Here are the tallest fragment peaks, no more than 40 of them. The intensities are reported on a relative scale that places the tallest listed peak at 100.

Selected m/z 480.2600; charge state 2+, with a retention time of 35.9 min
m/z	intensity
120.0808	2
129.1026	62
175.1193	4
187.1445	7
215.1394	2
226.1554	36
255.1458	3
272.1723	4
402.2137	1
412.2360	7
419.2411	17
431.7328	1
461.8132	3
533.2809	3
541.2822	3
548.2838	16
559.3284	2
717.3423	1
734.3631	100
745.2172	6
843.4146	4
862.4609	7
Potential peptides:
1) PKWEFPR - high, 99%
Formula: C47H66N12O10
Calculated monoisotopic mass: 958.5025 Da
Neutral mass: 958.505 Da
Order not fixed by the main ion series: none
Annotation:
- y5, 734.3631
- b2, 226.1554
- y3, 419.2411
- y4, 548.2838
- y6, 862.4609
- b3, 412.2360
- y2, 272.1723
- y1, 175.1193
- y2-NH3, 255.1458
- b4, 541.2822
- immonium F, 120.0808
- y5-NH3, 717.3423
- y6++, 431.7328
- y3-NH3, 402.2137

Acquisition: Biological source: Homo sapiens. Fragmentation | HCD.